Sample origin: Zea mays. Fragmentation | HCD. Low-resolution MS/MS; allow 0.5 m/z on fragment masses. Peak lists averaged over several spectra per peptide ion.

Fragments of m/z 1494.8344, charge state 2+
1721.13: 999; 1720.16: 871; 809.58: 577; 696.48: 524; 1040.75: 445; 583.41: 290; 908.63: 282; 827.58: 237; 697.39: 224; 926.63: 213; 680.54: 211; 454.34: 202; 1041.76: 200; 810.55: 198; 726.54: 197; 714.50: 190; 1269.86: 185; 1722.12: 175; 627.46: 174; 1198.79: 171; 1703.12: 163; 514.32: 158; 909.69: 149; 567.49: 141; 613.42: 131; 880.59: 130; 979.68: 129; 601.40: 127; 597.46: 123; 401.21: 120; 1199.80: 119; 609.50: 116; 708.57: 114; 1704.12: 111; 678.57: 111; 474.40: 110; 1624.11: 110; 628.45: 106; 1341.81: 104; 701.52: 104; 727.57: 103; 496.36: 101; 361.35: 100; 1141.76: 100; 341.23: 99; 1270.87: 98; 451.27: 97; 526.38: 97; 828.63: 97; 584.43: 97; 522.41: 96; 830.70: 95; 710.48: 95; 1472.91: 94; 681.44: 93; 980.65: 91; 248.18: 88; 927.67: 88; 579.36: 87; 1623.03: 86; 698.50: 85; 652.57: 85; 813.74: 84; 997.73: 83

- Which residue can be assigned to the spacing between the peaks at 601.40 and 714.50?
  Subtraction gives 113.10, which matches the residue mass of leucine or isoleucine (L/I) (113.08).

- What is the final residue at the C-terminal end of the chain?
  The residue is lysine (K).

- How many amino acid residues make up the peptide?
  The peptide has 30 residues.

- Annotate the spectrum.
  248.18 y2, 341.23 b4-H2O, 361.35 y3, 454.34 b5-H2O, 474.40 y4, 583.41 b6-H2O, 584.43 b6-H2O isotope, 601.40 b6, 696.48 b7-H2O, 697.39 b7-H2O isotope, 701.52 y6, 714.50 b7, 809.58 b8-H2O, 810.55 b8-H2O isotope, 827.58 b8, 828.63 b8 isotope, 830.70 y7, 908.63 b9-H2O, 909.69 b9-H2O isotope, 926.63 b9, 927.67 b9 isotope, 979.68 b10-H2O, 980.65 b10-H2O isotope, 997.73 b10, 1040.75 y9, 1041.76 y9 isotope, 1141.76 b12 or y10, 1198.79 y11, 1199.80 y11 isotope, 1269.86 y12 or b13, 1623.03 y16, 1720.16 y17, 1721.13 y17 isotope

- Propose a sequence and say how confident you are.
  1. TVTGLELLVASGQPPNAAAGTPLENLLLTK, 99%

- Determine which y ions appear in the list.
  y2, y3, y4, y6, y7, y9, y11, y16 and y17.

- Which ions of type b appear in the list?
  b6, b7, b8, b9 and b10.

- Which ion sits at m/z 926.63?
  Peak at m/z 926.63, assigned b9: the first 9 residues (TVTGLELLV), charge 1+.